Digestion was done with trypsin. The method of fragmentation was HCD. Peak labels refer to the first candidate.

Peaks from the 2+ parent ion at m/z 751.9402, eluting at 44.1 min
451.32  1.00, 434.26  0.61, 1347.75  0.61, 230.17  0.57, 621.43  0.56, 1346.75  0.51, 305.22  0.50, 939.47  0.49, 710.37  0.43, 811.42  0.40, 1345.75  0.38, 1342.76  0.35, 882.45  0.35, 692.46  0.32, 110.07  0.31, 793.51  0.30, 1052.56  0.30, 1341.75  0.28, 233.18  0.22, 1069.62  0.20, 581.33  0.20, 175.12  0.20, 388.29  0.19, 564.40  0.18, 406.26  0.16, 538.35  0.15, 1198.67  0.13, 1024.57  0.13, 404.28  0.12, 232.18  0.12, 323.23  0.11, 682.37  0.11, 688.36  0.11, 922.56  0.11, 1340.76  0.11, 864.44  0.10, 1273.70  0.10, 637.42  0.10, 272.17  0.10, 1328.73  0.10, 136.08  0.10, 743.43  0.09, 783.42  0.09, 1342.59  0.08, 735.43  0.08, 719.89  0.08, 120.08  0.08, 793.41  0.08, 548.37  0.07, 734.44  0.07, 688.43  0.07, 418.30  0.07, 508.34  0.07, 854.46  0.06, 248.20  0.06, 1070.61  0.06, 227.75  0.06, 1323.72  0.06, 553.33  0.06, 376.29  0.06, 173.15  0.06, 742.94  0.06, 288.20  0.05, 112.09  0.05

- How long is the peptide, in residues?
  A total of 8 residues.

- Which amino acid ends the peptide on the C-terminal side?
  That is lysine (K).

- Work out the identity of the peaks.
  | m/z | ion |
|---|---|
| 120.08 | imm. F |
| 305.22 | whole tag |
| 406.26 | a1 |
| 434.26 | b1 |
| 451.32 | y1 |
| 553.33 | a2 |
| 564.40 | y2 |
| 581.33 | b2 |
| 621.43 | y3 |
| 682.37 | a3 |
| 692.46 | y4 |
| 710.37 | b3 |
| 742.94 | precursor-H2O++ |
| 743.43 | precursor-NH3++ |
| 783.42 | a4 |
| 793.41 | b4-H2O |
| 793.51 | y5 |
| 811.42 | b4 |
| 854.46 | a5 |
| 864.44 | b5-H2O |
| 882.45 | b5 |
| 922.56 | y6 |
| 939.47 | b6 |
| 1024.57 | a7 |
| 1052.56 | b7 |
| 1069.62 | y7 |

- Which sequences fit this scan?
  [+304.2071]-EFETAGLK[+304.2071]
P(correct): 99%
Alternative assignments: none

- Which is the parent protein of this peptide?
  RWD domain-containing protein 3 (RWDD3, Q9Y3V2), residues 248 to 255.

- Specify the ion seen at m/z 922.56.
  The ion y6 gives the peak at m/z 922.56; it corresponds to the last 6 residues (ETAGLK), charge 1+.

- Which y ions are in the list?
  y1, y2, y3, y4, y5, y6 and y7.